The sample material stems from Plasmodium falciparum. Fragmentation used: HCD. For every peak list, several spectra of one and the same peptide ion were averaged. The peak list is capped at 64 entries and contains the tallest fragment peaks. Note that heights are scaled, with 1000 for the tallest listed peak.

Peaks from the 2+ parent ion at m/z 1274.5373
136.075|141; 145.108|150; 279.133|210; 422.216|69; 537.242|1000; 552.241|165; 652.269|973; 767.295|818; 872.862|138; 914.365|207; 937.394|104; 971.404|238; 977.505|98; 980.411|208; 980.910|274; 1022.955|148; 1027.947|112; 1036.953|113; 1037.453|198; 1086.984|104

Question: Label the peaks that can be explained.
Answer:
ion	m/z
immonium Y	136.08
whole tag	145.11
y2	279.13
b2	422.22
b3	537.24
b4	652.27
b5	767.30
b13-H3PO4²⁺	872.86
b6	914.37
y8	977.51
b15-H3PO4²⁺	980.41
b15-H3PO4²⁺ isotope	980.91
b16-H3PO4²⁺	1036.95
b16-H3PO4²⁺ isotope	1037.45

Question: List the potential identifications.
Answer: [+144.1021]-NYDDDFFDLS[+79.9663]DRDQSIVPY
Estimated confidence: good, 95%
Other candidates: none in contention

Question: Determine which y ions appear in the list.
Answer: y2 and y8.